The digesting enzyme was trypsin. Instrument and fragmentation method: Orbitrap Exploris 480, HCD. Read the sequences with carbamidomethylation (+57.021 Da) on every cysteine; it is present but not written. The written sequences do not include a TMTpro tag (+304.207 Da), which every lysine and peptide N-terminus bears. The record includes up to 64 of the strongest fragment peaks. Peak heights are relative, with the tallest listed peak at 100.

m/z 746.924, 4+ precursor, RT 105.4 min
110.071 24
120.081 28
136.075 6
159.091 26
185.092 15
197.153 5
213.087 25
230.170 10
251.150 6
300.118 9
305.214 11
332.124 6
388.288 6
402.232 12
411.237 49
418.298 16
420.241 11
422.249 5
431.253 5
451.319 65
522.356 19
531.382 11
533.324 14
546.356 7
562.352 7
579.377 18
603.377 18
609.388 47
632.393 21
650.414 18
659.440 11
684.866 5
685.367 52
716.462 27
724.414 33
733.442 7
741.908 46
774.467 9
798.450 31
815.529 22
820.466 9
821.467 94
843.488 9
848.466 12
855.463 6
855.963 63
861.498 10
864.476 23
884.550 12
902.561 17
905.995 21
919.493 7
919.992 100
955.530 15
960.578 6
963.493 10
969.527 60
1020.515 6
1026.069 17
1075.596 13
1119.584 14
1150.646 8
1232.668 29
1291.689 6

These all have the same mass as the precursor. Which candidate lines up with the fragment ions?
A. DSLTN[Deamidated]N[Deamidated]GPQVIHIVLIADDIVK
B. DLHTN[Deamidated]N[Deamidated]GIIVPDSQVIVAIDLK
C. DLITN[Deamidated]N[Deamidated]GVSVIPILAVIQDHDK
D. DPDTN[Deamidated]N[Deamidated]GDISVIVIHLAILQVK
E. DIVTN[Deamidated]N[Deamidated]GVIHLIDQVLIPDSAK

Candidate E. How many b and y ions does each candidate match? 2 for A, 3 for B, 3 for C, 2 for D and 22 for E.

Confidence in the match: 99%
Peak labels:
ion	m/z
y1	451.319
y2	522.356
y3	609.388
y4	724.414
y5	821.467
y5++	411.237
b1	420.241
b2	533.324
b3	632.393
b4	733.442
b5	848.466
b6	963.493
b7	1020.515
b8	1119.584
b9	1232.668
b10++	685.367
b11++	741.908
b12++	798.450
b13++	855.963
b14++	919.992
b15++	969.527
b16++	1026.069
y5-H2O++	402.232
internal-PD-CO	185.092
internal-PD	213.087
internal-IH	251.150
internal-PDS	300.118
immonium H	110.071
whole tag	305.214